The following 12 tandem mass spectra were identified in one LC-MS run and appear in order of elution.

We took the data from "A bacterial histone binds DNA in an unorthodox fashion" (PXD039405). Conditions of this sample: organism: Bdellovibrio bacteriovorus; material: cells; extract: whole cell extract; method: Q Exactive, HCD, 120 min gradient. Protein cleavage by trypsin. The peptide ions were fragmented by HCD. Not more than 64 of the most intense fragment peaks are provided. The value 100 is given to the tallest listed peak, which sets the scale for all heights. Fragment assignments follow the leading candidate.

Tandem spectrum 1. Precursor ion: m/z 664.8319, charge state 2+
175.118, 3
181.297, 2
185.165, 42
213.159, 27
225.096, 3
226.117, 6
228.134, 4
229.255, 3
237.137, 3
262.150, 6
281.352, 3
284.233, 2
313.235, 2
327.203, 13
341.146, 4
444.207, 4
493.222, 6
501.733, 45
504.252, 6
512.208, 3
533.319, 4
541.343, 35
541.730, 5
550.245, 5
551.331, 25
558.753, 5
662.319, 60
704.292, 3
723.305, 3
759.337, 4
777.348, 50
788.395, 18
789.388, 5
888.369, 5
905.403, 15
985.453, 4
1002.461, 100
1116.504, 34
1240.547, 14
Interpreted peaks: 1002.461 y9, 662.319 y6, 777.348 y7, 501.733 y9++, 185.165 a2, 1116.504 y10, 213.159 b2, 905.403 y8, 327.203 b3, 493.222 y9-NH3++, 262.150 y2, 226.117 internal PQ, 504.252 y4, 558.753 y10++, 550.245 y10-NH3++, 888.369 y8-NH3, 228.134 internal IN, 341.146 internal PQD, 444.207 y8-H2O++, 759.337 y7-H2O, 175.118 y1
First choice: VINPQDGTNQSR
Posterior probability: 99%
Stretches of unproven order: V1-I2, G7-T8, N9-Q10

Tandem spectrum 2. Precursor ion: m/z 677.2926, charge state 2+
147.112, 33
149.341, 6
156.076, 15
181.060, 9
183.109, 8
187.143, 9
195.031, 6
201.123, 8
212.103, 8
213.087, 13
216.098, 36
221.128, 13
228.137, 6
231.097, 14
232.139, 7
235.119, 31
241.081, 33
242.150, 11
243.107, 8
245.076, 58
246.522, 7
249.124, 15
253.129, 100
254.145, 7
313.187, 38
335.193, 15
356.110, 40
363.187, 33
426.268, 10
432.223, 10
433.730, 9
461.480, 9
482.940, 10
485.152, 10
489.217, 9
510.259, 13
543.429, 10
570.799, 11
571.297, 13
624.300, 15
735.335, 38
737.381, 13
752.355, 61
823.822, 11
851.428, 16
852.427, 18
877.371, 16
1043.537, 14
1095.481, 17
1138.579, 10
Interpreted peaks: 752.355 y6, 356.110 b3-H2O, 735.335 y6-NH3, 147.112 y1, 241.081 b2-H2O, 363.187 y3, 1095.481 y9, 851.428 y7, 624.300 y5, 231.097 a2, 510.259 y4, 485.152 b4-H2O
First choice: EEDEVQNFTDK
Posterior probability: 99%
Stretches of unproven order: D3-E4, T9-D10

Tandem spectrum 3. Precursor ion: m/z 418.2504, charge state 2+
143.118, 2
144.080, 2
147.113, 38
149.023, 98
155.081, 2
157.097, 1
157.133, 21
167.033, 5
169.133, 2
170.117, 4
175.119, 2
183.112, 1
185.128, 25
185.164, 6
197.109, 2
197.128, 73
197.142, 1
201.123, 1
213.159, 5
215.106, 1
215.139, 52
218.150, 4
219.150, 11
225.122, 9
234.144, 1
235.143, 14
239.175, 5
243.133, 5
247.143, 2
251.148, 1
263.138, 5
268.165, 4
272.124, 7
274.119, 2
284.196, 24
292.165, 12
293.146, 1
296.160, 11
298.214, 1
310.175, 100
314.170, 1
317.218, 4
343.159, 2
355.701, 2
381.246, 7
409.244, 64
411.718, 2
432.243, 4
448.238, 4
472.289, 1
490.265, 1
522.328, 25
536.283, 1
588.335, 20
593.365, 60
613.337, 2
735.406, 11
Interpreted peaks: 310.175 y2, 409.244 y3, 593.365 y5, 215.139 a2, 147.113 y1, 185.128 internal IA, 522.328 y4, 284.196 internal ALV, 157.133 internal IA-CO, 235.143 internal VY-CO, 292.165 y2-H2O, 296.160 b3-H2O, 225.122 b2-H2O, 185.164 internal LV-CO, 213.159 internal LV, 243.133 b2, 263.138 internal VY, 314.170 b3, 298.214 internal IAL, 293.146 y2-NH3
First choice: EIALVYK
Posterior probability: 99%
Stretches of unproven order: E1-I2
Probably mixed in: VFGVDVAK [z=2] - 218.150 y2, 247.143 b2, 317.218 y3, 432.243 y4, 588.335 y6, 735.406 y7

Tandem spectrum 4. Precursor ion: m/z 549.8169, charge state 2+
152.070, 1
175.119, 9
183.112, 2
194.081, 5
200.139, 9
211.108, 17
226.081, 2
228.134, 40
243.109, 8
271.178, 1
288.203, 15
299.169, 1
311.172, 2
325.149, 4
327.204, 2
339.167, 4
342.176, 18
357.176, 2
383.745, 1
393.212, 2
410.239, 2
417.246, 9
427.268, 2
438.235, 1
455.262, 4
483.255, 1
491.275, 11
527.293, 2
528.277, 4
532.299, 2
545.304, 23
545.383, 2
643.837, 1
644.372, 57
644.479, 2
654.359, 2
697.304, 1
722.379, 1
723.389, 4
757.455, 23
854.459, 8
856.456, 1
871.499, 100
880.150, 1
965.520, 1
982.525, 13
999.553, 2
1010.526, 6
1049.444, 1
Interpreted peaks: 871.499 y7, 644.372 y5, 228.134 b2, 545.304 y4, 757.455 y6, 342.176 b3, 211.108 b2-NH3, 288.203 y2, 982.525 y8-NH3, 491.275 y8-H2O++, 417.246 y3, 175.119 y1, 200.139 a2, 243.109 internal QN, 455.262 b4, 528.277 y4-NH3, 339.167 internal VQE-H2O, 325.149 b3-NH3, 999.553 y8, 427.268 a4, 357.176 internal VQE, 327.204 internal NIV, 527.293 y4-H2O, 271.178 y2-NH3, 438.235 b4-NH3
First choice: VQNIVQELR
Posterior probability: 99%
Stretches of unproven order: none

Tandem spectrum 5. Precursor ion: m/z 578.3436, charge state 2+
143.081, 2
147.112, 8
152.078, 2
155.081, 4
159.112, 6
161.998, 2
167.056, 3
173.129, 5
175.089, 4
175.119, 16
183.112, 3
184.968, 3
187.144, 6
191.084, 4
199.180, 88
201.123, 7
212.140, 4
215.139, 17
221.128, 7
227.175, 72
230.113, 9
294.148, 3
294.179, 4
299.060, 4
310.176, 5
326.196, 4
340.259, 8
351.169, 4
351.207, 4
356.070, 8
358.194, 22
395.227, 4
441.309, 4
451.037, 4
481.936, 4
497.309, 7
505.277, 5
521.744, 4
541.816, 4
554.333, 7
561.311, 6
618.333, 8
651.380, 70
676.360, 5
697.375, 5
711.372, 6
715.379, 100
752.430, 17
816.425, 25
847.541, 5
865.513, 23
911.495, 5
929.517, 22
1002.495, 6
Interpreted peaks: 715.379 y7, 199.180 a2, 227.175 b2, 651.380 y7-CH4SO, 816.425 y8, 865.513 y9-CH4SO, 358.194 y7++, 929.517 y9, 752.430 y8-CH4SO, 215.139 internal LT, 147.112 y1, 340.259 b3, 618.333 y6, 497.309 y5-CH4SO, 554.333 y6-CH4SO, 187.144 internal LT-CO, 561.311 y5, 911.495 y9-H2O, 351.169 y3, 326.196 y7-CH4SO++, 441.309 b4, 155.081 internal PG, 294.148 y2
First choice: IILTPGPLGM(ox)K
Posterior probability: 99%
Stretches of unproven order: P7-L8

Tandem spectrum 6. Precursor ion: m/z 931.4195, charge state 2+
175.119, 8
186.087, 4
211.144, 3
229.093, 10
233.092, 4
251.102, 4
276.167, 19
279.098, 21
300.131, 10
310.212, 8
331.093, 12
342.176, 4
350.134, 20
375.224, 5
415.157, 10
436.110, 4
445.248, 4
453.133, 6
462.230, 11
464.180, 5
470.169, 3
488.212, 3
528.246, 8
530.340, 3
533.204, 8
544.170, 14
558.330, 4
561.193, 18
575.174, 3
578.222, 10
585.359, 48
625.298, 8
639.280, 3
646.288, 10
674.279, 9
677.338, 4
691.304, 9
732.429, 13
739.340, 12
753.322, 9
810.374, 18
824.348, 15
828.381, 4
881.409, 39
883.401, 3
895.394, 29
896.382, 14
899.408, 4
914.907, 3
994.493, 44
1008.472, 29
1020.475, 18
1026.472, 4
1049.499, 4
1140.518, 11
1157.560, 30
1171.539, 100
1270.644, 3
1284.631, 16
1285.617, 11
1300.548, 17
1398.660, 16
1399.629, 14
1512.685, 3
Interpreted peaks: 1008.472 y10-H2O, 350.134 b3, 1300.548 y12, 1399.629 y13, 1140.518 y11, 691.304 y13-H2O++, 175.119 y1, 677.338 y7, 1026.472 y10, 1512.685 y14
First choice: AYDLVC(cam)NGYEMGGGSIR
Posterior probability: 90%
Stretches of unproven order: A1-D3, G8-E10, M11-I16

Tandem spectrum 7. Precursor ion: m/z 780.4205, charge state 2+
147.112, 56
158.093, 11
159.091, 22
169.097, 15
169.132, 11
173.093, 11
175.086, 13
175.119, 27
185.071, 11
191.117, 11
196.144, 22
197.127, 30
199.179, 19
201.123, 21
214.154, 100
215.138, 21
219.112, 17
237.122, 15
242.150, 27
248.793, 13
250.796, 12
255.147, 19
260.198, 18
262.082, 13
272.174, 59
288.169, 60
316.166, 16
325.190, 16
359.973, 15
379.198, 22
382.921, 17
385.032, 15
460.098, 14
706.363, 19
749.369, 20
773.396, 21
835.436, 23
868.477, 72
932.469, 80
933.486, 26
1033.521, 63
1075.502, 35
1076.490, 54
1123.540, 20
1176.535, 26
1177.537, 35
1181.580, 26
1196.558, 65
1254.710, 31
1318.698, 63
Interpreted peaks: 214.154 a2, 932.469 y8, 868.477 y8-CH4SO, 1318.698 y12, 1033.521 y9, 147.112 y1, 242.150 b2, 835.436 y7, 260.198 y2, 325.190 b3-H2O
First choice: QITAITPEALDM(ox)LK
Posterior probability: 90%
Stretches of unproven order: Q1-I2, T3-I5, E8-M12

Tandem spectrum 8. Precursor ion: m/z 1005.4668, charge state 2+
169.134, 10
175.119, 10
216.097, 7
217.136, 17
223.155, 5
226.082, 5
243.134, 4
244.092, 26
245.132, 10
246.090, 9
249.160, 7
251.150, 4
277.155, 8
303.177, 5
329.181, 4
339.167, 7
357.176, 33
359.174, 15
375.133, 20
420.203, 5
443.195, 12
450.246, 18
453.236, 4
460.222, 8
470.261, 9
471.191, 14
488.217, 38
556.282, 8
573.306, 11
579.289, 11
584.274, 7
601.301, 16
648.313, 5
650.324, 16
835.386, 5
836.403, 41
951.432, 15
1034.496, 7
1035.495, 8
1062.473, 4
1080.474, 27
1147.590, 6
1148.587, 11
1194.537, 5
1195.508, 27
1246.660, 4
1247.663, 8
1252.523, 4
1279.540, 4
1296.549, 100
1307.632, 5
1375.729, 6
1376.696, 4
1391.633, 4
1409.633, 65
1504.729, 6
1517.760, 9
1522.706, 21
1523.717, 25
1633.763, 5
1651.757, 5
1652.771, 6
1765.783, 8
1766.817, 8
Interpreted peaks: 1296.549 y10, 1409.633 y11, 836.403 y6, 488.217 b4, 357.176 internal NEL, 1195.508 y9, 1080.474 y8, 244.092 internal NE, 1523.717 y12 isotope, 1522.706 y12, 375.133 internal MNE, 450.246 y3, 217.136 a2, 650.324 y5, 601.301 b5, 951.432 y7, 359.174 b3, 471.191 b4-NH3, 579.289 y4, 573.306 a5, 245.132 b2, 175.119 y1, 470.261 internal NELI, 246.090 internal MN, 460.222 a4, 339.167 internal NEL-H2O, 584.274 b5-NH3, 216.097 internal NE-CO, 1652.771 y13 isotope, 303.177 y2, 1651.757 y13, 226.082 internal NE-H2O, 1633.763 y13-H2O, 243.134 internal EL, 1391.633 y11-H2O, 1062.473 y8-H2O
First choice: IMNELITDEDWAEFQR
Posterior probability: 99%
Stretches of unproven order: I1-M2

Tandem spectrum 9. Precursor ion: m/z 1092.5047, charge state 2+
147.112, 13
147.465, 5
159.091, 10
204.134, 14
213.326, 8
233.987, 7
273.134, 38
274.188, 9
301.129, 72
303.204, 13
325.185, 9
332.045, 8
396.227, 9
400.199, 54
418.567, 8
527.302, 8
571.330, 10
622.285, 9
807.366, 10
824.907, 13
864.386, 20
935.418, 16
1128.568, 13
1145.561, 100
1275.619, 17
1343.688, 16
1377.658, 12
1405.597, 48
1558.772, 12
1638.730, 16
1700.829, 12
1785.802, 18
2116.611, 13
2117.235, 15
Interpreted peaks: 1145.561 y11, 301.129 b2, 400.199 b3, 273.134 a2, 864.386 y8, 935.418 y9, 147.112 y1, 807.366 y7, 159.091 immonium W, 622.285 y5, 396.227 internal PLAGG
First choice: NWVFDFTEPLAGGQSC(cam)EVK
Posterior probability: 90%
Stretches of unproven order: N1-W2, F4-E8, P9-L10, G13-Q14, S15-V18

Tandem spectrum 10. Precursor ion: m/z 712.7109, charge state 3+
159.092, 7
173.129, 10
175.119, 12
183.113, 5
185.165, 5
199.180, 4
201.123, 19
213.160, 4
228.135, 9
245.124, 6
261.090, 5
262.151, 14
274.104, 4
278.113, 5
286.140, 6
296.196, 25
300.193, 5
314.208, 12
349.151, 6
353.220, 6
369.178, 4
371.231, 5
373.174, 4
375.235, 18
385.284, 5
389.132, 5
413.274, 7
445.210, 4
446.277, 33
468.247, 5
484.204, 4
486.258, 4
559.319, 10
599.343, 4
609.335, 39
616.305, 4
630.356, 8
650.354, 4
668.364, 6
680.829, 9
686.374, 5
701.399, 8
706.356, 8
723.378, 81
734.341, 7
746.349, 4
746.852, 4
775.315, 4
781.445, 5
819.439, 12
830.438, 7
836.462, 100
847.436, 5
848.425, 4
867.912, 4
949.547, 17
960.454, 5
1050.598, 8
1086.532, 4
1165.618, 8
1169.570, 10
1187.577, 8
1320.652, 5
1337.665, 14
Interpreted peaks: 836.462 y7, 723.378 y6, 609.335 y5, 446.277 y4, 296.196 b3-H2O, 201.123 b2, 375.235 y3, 949.547 y8, 1337.665 y12, 262.151 y2, 314.208 b3, 175.119 y1, 819.439 y7-NH3, 173.129 a2, 1169.570 b12-H2O, 228.135 internal LN, 706.356 y6-NH3, 1187.577 b12, 1050.598 y9, 1165.618 y10, 413.274 b4, 668.364 b7-H2O, 349.151 internal NYA, 286.140 internal VAD, 245.124 y2-NH3, 385.284 a4, 300.193 internal SIV, 1320.652 y12-NH3, 183.113 b2-H2O, 371.231 internal SIVA, 185.165 internal IV-CO, 389.132 internal GDDT, 686.374 b7, 781.445 b8-H2O, 278.113 internal NY, 373.174 internal VADS, 274.104 internal ADS, 599.343 b6, 1086.532 b11, 213.160 internal IV
First choice: LSIVADSLGDDTILNYAISR
Posterior probability: 99%
Stretches of unproven order: L1-S2, A5-D6, G9-D10

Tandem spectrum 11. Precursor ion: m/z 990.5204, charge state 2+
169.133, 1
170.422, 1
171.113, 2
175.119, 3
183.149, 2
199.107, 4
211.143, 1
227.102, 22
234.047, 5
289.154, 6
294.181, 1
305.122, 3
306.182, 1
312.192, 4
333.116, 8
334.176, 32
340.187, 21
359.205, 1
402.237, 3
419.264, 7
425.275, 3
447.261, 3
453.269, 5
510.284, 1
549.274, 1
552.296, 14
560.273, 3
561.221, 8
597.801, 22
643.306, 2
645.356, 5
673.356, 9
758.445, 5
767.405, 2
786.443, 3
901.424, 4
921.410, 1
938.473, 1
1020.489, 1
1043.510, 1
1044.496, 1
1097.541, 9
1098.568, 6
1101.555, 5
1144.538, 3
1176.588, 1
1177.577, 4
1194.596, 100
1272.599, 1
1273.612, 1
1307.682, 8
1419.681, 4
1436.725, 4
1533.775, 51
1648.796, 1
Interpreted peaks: 1194.596 y10, 1533.775 y13, 334.176 b3, 597.801 y10++, 227.102 internal PE, 340.187 internal LPE, 552.296 y4, 1097.541 y9, 673.356 b6, 1307.682 y11, 419.264 a4, 758.445 a7, 645.356 a6, 453.269 internal LPEI, 1436.725 y12, 199.107 internal PE-CO, 1177.577 y10-NH3, 901.424 y7, 447.261 b4, 786.443 b7, 175.119 y1, 171.113 b2, 643.306 internal PPVYAD, 183.149 internal LP-CO, 549.274 y9++, 1176.588 y10-H2O, 211.143 internal LP, 294.181 internal PPV, 306.182 a3
First choice: IGYLPEIPPVYADMFVR
Posterior probability: 99%
Stretches of unproven order: I1-G2, P9-V10, Y11-D13, M14-V16

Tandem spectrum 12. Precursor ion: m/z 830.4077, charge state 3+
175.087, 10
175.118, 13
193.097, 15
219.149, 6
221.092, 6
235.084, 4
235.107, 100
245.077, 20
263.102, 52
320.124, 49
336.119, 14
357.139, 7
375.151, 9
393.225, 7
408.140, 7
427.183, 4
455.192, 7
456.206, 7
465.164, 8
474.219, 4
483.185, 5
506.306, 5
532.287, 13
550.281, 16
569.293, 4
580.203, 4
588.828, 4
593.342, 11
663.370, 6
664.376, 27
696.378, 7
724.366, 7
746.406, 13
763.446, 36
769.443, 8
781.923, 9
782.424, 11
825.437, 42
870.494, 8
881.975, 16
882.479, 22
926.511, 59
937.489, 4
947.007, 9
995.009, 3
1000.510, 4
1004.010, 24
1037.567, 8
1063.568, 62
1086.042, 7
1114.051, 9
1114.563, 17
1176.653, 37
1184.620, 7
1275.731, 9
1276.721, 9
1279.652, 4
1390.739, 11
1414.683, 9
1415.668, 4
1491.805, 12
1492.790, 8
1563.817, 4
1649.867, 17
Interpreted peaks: 235.107 a2, 1063.568 y9, 926.511 y8, 263.102 b2, 320.124 b3, 825.437 y15++, 1176.653 y10, 763.446 y7, 664.376 y6, 1004.010 y18++, 882.479 y16++ isotope, 245.077 internal DE, 1649.867 y15, 881.975 y16++, 193.097 internal GY-CO, 336.119 internal GYD, 175.118 y1, 532.287 y9++, 746.406 y13++, 1491.805 y13, 1390.739 y12, 593.342 y5, 782.424 y14++ isotope, 1114.051 y20++, 781.923 y14++, 375.151 internal SATD, 1275.731 y11, 465.164 internal GYDE, 455.192 a4, 393.225 y3, 408.140 internal YDE, 221.092 internal GY, 483.185 b4, 506.306 y4, 580.203 b5-H2O, 937.489 y17-H2O++, 588.828 y10++, 995.009 y18-H2O++
First choice: DFGYDEISATDVLHYVASIFAR
Posterior probability: 99%
Stretches of unproven order: D1-F2, D5-E6, F20-A21